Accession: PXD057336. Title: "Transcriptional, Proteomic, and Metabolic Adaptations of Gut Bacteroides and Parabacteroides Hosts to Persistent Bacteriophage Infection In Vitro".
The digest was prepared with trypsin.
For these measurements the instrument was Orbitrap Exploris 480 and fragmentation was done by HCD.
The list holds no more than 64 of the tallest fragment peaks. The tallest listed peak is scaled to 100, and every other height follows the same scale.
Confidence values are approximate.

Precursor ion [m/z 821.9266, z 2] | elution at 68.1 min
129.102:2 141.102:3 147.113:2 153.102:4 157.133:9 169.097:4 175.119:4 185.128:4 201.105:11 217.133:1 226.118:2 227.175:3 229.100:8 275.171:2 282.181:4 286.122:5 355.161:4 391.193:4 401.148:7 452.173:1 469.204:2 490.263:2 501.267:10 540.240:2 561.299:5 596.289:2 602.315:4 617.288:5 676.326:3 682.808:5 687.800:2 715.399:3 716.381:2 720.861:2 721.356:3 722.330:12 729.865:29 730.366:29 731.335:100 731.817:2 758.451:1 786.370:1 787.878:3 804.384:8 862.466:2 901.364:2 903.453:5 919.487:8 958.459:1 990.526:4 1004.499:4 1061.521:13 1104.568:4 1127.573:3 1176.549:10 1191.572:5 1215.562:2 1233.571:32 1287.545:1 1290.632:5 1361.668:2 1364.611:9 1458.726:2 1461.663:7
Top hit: ALPAGENAGFLTPEGAK [0.99]
Modified residues: none
Molecular formula: C73H115N19O24
Mass error: +1.5 ppm
Share of listed intensity explained: 31%
Cleavages seen: 12 of 16
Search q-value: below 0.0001
Observed mass: 1641.839 Da
Peak labels: y1-H2O = 129.102 | y1 = 147.113 | a2 = 157.133 | b2 = 185.128 | internal PAG = 226.118 | y3 = 275.171 | b3 = 282.181 | internal PAGE = 355.161 | internal PAGEN = 469.204 | y5 = 501.267 | internal PAGENA = 540.240 | y6 = 602.315 | y7 = 715.399 | y15-H2O^2 = 720.861 | y15-NH3^2 = 721.356 | y15^2 = 729.865 | y15^2+i = 730.366 | y8 = 862.466 | y9 = 919.487 | y10 = 990.526 | y11 = 1104.568 | y13 = 1290.632 | y14 = 1361.668 | y15 = 1458.726